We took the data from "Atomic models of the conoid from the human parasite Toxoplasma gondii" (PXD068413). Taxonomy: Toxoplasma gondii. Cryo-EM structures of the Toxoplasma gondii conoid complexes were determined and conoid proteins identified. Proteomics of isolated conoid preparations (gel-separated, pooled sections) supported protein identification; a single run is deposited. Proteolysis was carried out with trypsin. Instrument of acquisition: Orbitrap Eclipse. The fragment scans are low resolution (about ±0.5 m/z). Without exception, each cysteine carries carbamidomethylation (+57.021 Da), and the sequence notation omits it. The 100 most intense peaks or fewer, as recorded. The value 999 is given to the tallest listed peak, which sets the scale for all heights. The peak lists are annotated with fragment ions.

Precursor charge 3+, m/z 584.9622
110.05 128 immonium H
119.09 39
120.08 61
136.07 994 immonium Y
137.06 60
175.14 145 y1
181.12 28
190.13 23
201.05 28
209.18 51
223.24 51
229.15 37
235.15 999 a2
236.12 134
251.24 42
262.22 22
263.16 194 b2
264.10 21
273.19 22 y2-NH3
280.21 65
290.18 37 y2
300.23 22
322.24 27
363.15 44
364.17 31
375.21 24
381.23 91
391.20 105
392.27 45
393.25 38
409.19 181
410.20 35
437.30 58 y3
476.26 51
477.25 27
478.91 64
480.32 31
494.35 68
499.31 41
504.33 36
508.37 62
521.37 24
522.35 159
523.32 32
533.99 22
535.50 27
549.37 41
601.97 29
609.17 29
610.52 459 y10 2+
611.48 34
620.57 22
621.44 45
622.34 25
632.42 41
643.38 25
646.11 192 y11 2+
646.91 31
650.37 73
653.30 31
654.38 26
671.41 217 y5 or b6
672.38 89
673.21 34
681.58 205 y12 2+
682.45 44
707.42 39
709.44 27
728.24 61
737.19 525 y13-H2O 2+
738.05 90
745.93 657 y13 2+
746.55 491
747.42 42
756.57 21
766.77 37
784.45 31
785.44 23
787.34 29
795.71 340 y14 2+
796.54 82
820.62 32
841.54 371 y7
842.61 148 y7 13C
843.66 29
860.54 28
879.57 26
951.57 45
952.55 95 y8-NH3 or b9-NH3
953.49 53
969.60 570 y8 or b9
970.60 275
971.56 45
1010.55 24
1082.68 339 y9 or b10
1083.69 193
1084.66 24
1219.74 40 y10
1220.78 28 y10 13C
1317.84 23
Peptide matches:
#1 YVEAAHIQGLSFFDR, probability 99%
Modifications: none | Chemical formula: C81H117N21O23 | Theoretical neutral mass: 1751.8631 Da | Backbone bonds with an ion: 9 of 14 | Order taken from the database: H6-Q8, G9-F12